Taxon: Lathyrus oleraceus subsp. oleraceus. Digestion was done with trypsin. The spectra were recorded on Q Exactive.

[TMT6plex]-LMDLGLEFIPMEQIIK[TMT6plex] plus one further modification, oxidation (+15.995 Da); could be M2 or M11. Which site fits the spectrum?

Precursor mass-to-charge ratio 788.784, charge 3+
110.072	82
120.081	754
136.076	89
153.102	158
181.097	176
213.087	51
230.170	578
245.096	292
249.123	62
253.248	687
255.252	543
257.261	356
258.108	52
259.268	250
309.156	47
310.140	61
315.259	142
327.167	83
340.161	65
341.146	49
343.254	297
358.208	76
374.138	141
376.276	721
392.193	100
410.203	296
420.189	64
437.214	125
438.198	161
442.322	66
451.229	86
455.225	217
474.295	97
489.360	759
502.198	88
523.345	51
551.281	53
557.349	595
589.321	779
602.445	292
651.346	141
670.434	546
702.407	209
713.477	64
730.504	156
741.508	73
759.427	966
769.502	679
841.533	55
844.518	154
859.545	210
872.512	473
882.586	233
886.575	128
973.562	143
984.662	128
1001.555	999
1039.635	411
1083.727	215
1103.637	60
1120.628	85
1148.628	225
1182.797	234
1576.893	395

The modification must be on M11, not on M2, to fit b_3 at 589.321, b_5 at 759.427 and b_7 at 1001.555. The site turns out to be M11: [TMT6plex]-LMDLGLEFIPM[Oxidation]EQIIK[TMT6plex].

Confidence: very high, 99%
Marked peaks: 1001.555 is b_7, 759.427 is b_5, 589.321 is b_3, 489.360 is y_2, 120.081 is Imm-F, 376.276 is y_1, 230.170 is whole tag, 872.512 is b_6, 1039.635 is y_7-CH4SO, 343.254 is b_1, 602.445 is y_3, 245.096 is int. PM[Oxidation], 1148.628 is b_8, 859.545 is y_5, 702.407 is b_4, 730.504 is y_4, 844.518 is a_6, 973.562 is a_7, 315.259 is a_1, 374.138 is int. PM[Oxidation]E, 474.295 is b_2, 502.198 is int. PM[Oxidation]EQ, 1120.628 is a_8, 713.477 is y_4-NH3, 1103.637 is y_7, 841.533 is y_5-H2O, 258.108 is int. EQ